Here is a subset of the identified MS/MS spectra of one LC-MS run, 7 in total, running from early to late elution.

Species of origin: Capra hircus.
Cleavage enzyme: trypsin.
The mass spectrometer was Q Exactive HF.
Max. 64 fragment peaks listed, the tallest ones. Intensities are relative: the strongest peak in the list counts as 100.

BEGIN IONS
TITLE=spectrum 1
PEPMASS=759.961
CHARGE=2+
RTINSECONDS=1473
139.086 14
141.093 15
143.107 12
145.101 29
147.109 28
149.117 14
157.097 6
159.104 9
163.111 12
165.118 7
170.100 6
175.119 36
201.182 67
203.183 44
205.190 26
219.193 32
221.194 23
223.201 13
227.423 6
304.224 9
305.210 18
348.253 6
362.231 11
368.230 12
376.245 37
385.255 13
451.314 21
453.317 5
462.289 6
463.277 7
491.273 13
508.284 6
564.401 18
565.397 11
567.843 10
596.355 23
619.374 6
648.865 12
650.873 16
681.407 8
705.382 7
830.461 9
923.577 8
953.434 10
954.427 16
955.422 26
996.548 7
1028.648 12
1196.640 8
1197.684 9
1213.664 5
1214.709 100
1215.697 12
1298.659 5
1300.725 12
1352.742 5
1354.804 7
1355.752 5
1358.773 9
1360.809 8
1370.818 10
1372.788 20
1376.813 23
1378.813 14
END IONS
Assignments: {"y_1": 175.119, "whole tag": 305.210, "b_1": 362.231, "y_3-NH3": 368.230, "y_3": 385.255, "a_2": 463.277, "b_2": 491.273, "b_5++": 567.843, "y_5": 596.355, "b_3": 923.577, "y_6": 1028.648, "b_6-NH3": 1214.709}
Interpretation: (+304.21)-GEK(+304.21)PNPLR
Estimated confidence: 0.90
Formula: C53[13C]14H115N19[15N]2O18
Source protein: Platelet-activating factor acetylhydrolase IB subunit alpha2 (PAFAH1B2, A0A452EKP2)
Taxon: Capra hircus
Measured neutral mass: 1517.907 Da
Order not fixed by the main ion series: P4-N5, P6-L7

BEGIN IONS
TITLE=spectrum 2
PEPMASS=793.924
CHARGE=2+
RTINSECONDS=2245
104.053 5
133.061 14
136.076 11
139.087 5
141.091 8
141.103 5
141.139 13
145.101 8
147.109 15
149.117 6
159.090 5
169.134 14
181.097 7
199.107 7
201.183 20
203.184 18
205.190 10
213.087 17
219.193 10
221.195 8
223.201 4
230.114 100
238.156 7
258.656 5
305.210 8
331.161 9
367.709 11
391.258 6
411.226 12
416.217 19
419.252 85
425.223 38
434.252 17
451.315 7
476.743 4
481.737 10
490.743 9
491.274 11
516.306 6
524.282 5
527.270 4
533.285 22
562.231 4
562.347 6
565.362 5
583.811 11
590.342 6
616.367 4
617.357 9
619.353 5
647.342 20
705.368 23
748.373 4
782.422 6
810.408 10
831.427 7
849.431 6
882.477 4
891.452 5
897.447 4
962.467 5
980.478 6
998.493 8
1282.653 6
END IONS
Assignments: {"immonium M": 104.053, "immonium W": 159.090, "whole tag": 305.210, "b_1": 434.252, "y_1": 451.315, "y_5-NH3++": 490.743, "b_2": 491.274, "a_3": 562.347, "y_2": 565.362, "b_3": 590.342, "b_4": 705.368, "y_4": 882.477, "b_5": 891.452, "y_5-NH3": 980.478}
Interpretation: (+304.21)-EGVDWMNK(+304.21)
Estimated confidence: 0.90
Formula: C56[13C]14H111N17[15N]2O20S
Source protein: NADH dehydrogenase [ubiquinone] flavoprotein 1, mitochondrial (NDUFV1, A0A8C2RPN0)
Taxon: Capra hircus
Measured neutral mass: 1585.833 Da
Order not fixed by the main ion series: none

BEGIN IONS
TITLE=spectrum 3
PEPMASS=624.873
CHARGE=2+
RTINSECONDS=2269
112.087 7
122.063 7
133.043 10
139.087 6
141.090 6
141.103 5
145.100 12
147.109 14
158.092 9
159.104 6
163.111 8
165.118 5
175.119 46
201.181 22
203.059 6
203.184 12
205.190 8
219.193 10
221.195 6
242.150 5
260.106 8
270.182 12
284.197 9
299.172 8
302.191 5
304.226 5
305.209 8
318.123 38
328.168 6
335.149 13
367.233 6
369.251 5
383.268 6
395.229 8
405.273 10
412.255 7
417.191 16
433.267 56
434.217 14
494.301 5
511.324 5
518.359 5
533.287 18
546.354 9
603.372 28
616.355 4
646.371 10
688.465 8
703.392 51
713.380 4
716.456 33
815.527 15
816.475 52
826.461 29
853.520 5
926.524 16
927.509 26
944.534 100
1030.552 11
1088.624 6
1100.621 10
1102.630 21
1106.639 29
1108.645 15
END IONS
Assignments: {"immonium R-NH3": 112.087, "immonium C(cam)": 133.043, "y_1-NH3": 158.092, "y_1": 175.119, "int VC(+57.02)": 260.106, "int GLV": 270.182, "int LGL": 284.197, "y_2-NH3": 318.123, "y_2": 335.149, "int GLVV": 369.251, "int LGLV": 383.268, "a_1": 405.273, "y_3-NH3": 417.191, "b_1": 433.267, "y_3": 434.217, "a_2": 518.359, "y_4": 533.287, "b_2": 546.354, "b_3": 603.372, "precursor-NH3++": 616.355, "y_5": 646.371, "a_4": 688.465, "y_6": 703.392, "b_4": 716.456, "b_5": 815.527, "y_7": 816.475}
Interpretation: (+304.21)-QLGLVVC(+57.02)R
Estimated confidence: 0.99
Formula: C47[13C]7H97N16[15N]O14S
Source protein: LSM7 homolog, U6 small nuclear RNA and mRNA degradation associated (LSM7, A0A8C2Y437)
Taxon: Capra hircus
Measured neutral mass: 1247.731 Da
Order not fixed by the main ion series: none

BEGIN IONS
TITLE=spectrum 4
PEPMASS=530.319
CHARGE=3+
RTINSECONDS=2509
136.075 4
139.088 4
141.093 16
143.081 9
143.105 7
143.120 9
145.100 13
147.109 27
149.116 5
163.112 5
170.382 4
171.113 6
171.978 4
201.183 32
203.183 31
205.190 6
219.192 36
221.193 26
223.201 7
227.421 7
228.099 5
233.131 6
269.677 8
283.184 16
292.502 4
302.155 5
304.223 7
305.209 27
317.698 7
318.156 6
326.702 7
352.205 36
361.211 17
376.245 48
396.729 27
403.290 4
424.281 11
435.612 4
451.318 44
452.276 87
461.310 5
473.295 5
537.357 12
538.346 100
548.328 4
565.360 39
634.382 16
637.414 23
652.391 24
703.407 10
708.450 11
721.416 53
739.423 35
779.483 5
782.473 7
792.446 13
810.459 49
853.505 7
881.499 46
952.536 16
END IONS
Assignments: {"int AA": 143.081, "int AV": 171.113, "y_2++": 269.677, "whole tag": 305.209, "a_1": 424.281, "y_1": 451.318, "b_1": 452.276, "y_2": 538.346, "b_2": 565.360, "b_3-H2O": 634.382, "y_3": 637.414, "b_3": 652.391, "y_4": 708.450, "b_4-H2O": 721.416, "b_4": 739.423, "y_5": 779.483, "b_5-H2O": 792.446, "b_5": 810.459, "a_6": 853.505, "b_6": 881.499, "b_7": 952.536}
Interpretation: (+304.21)-FLSSAAAVSK(+304.21)
Estimated confidence: 0.99
Formula: C58[13C]14H121N17[15N]2O20
Measured neutral mass: 1587.935 Da
Order not fixed by the main ion series: none

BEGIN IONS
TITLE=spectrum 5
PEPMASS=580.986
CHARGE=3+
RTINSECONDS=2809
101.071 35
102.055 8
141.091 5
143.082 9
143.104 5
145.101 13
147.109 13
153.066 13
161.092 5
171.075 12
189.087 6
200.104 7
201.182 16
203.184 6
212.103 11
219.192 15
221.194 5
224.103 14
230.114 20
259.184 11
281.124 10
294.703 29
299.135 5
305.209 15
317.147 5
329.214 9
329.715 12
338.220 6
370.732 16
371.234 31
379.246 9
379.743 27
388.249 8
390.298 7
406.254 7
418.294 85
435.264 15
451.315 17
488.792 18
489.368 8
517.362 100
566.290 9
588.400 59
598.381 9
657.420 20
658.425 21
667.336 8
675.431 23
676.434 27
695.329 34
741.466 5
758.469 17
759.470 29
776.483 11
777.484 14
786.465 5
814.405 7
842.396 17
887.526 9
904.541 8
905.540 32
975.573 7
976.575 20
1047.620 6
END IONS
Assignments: {"immonium E": 102.055, "whole tag": 305.209, "b_1": 406.254, "y_1": 451.315, "b_2": 566.290, "y_2": 598.381, "a_3": 667.336, "b_3": 695.329, "y_4": 786.465, "a_4": 814.405, "b_4": 842.396}
Interpretation: (+304.21)-TC(+57.02)EFLSTFK(+304.21)
Estimated confidence: 0.90
Formula: C65[13C]14H125N17[15N]2O22S
Measured neutral mass: 1739.936 Da
Order not fixed by the main ion series: S6-T7

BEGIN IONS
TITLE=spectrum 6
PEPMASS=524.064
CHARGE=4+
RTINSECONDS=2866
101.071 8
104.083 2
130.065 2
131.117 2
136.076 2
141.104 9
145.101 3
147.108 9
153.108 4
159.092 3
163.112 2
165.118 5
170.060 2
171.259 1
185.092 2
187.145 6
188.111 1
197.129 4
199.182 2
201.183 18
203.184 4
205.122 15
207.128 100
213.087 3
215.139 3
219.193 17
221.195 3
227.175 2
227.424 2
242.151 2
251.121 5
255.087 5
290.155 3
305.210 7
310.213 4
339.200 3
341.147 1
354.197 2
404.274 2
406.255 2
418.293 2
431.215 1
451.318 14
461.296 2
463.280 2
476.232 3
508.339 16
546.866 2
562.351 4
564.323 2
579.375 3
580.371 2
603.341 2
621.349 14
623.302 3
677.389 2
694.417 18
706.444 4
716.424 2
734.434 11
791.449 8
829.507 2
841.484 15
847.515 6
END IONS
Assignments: {"immonium Q": 101.071, "whole tag": 305.210, "int LQP": 339.200, "int QPD": 341.147, "b_1": 406.255, "y_1": 451.318, "b_2": 463.280, "y_2-NH3": 562.351, "b_3": 564.323, "y_2": 579.375, "b_4-H2O": 603.341, "b_4": 621.349, "b_5-H2O": 716.424, "b_5": 734.434, "y_4": 791.449, "b_6-H2O": 829.507, "b_6": 847.515}
Interpretation: (+304.21)-TGTGLLLTLQPDQK(+304.21)
Estimated confidence: 0.99
Formula: C79[13C]14H161N23[15N]2O28
Source protein: Glucosylceramidase (GBA1, A0A8C2N4S9)
Taxon: Capra hircus
Measured neutral mass: 2092.227 Da
Order not fixed by the main ion series: L7-Q10, P11-D12

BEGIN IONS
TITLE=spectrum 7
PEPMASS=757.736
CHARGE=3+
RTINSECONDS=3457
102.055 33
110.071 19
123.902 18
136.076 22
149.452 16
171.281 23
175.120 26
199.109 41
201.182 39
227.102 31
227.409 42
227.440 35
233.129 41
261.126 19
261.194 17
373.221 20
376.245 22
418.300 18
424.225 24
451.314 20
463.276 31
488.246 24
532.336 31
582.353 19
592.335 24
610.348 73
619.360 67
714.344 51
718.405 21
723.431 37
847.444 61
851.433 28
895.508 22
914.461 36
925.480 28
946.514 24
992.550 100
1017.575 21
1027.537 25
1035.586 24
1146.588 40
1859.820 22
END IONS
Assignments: {"immonium E": 102.055, "immonium Y": 136.076, "y_1": 175.120, "b_1": 376.245, "b_2": 463.276, "a_3": 582.353, "b_3-H2O": 592.335, "b_3": 610.348, "y_5": 619.360, "b_4": 723.431, "y_7": 895.508, "b_6": 925.480, "y_8": 992.550}
Interpretation: (+304.21)-ASFLSDQPEPYLPFLSR
Estimated confidence: 0.99
Formula: C99[13C]7H159N24[15N]O30
Measured neutral mass: 2270.186 Da
Order not fixed by the main ion series: S5-D6, Q7-E9, Y11-L12, P13-S16
Another precursor seems to contribute: (+304.21)-GGLGEEVAEVLSIPEDTPR (3+), giving y_3 373.221, y_4 488.246, b_3 532.336, b_5 718.405, b_6 847.444, b_7 946.514, y_9 1027.537, b_9 1146.588